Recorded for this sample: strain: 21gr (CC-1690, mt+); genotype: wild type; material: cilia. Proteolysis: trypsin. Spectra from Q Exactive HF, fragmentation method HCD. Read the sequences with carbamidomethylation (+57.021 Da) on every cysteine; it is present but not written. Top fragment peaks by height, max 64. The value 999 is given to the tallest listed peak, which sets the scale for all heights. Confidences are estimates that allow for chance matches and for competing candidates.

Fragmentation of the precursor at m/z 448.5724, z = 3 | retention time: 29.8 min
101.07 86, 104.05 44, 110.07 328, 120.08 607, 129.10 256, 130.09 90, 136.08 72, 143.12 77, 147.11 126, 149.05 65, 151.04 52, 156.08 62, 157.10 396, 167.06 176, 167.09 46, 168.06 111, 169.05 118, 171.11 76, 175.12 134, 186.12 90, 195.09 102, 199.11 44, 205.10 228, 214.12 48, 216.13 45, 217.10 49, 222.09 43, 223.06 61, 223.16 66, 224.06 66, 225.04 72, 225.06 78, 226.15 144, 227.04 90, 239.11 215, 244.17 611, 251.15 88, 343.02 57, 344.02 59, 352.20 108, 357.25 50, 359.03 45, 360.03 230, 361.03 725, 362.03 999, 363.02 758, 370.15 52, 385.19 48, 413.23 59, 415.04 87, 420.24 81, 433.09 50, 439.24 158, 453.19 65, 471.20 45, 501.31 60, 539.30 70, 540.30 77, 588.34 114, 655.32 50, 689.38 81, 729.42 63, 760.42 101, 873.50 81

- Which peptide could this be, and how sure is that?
    TMTHLATSGSLPK (confident)

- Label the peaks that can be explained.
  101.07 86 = unassigned, 104.05 44 = immonium M, 110.07 328 = immonium H, 120.08 607 = unassigned, 129.10 256 = y_1-H2O, 130.09 90 = y_1-NH3, 136.08 72 = unassigned, 143.12 77 = unassigned, 147.11 126 = y_1, 149.05 65 = unassigned, 151.04 52 = unassigned, 156.08 62 = unassigned, 157.10 396 = unassigned, 167.06 176 = unassigned, 167.09 46 = unassigned, 168.06 111 = unassigned, 169.05 118 = unassigned, 171.11 76 = unassigned, 175.12 134 = unassigned, 186.12 90 = unassigned, 195.09 102 = unassigned, 199.11 44 = unassigned, 205.10 228 = a_2, 214.12 48 = unassigned, 216.13 45 = unassigned, 217.10 49 = unassigned, 222.09 43 = unassigned, 223.06 61 = unassigned, 223.16 66 = unassigned, 224.06 66 = unassigned, 225.04 72 = unassigned, 225.06 78 = unassigned, 226.15 144 = y_2-H2O, 227.04 90 = unassigned, 239.11 215 = unassigned, 244.17 611 = y_2, 251.15 88 = unassigned, 343.02 57 = unassigned, 344.02 59 = unassigned, 352.20 108 = internal-THL, 357.25 50 = y_3, 359.03 45 = unassigned, 360.03 230 = unassigned, 361.03 725 = unassigned, 362.03 999 = unassigned, 363.02 758 = unassigned, 370.15 52 = internal-MTH, 385.19 48 = unassigned, 413.23 59 = unassigned, 415.04 87 = unassigned, 420.24 81 = unassigned, 433.09 50 = unassigned, 439.24 158 = unassigned, 453.19 65 = b_4-H2O, 471.20 45 = b_4, 501.31 60 = y_5, 539.30 70 = unassigned, 540.30 77 = unassigned, 588.34 114 = y_6, 655.32 50 = b_6, 689.38 81 = y_7, 729.42 63 = unassigned, 760.42 101 = y_8, 873.50 81 = y_9